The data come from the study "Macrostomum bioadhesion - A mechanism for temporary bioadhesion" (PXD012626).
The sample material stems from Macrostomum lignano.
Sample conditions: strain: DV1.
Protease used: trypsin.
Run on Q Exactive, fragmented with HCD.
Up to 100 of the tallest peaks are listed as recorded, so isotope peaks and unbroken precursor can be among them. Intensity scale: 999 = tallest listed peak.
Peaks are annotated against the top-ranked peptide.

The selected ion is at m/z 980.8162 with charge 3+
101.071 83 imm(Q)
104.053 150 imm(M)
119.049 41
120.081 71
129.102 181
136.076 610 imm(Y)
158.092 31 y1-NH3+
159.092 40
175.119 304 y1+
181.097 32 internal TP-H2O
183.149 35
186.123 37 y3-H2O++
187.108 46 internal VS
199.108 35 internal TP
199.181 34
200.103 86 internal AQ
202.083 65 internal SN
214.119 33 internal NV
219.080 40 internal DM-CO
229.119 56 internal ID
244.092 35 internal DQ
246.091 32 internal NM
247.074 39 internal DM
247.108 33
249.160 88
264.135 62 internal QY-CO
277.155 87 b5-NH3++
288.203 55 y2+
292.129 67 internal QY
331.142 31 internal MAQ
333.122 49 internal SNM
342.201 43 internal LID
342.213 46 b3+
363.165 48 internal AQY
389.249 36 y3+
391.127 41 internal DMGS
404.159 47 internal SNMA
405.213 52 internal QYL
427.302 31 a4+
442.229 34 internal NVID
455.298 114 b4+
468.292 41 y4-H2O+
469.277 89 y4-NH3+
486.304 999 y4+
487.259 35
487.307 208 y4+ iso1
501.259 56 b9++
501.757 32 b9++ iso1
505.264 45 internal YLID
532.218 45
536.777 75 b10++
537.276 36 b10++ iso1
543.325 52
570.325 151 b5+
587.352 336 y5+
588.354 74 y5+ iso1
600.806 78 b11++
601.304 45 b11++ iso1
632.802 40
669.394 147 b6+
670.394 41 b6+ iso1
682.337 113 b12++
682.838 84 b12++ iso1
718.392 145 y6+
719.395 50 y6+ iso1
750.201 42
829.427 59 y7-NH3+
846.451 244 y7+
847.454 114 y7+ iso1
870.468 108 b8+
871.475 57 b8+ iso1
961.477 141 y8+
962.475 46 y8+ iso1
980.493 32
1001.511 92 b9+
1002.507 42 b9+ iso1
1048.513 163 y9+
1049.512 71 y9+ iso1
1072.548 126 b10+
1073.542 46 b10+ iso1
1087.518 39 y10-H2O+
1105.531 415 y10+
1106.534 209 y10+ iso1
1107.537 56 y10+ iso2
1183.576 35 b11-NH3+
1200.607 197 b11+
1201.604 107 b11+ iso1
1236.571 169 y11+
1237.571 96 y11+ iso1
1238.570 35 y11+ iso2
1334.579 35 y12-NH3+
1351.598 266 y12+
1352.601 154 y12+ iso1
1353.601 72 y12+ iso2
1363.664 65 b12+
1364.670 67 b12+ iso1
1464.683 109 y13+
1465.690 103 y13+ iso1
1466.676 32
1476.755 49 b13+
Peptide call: KNVIDVSNMAQYLIDMGSDQMTPTIR, firm
Mods: none
Formula: C124H206N34O42S3
Error: +2.6 ppm
Matched intensity: 92%
Bond coverage: 22 of 25
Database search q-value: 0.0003